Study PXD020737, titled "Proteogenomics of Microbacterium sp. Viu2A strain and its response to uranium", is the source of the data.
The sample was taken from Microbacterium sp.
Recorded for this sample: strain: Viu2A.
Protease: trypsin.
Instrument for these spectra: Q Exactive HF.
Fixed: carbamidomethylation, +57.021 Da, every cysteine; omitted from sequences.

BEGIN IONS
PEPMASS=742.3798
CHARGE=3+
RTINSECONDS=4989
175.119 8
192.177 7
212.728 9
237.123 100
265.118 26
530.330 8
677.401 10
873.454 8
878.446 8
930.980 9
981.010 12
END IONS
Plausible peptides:
1) TYTNGFTEDERLVVGSAPLR, uncertain
Matched peaks:
m/z 175.119: y1+
m/z 873.454: y16++
m/z 981.010: y18++
m/z 265.118: b2+
m/z 237.123: a2+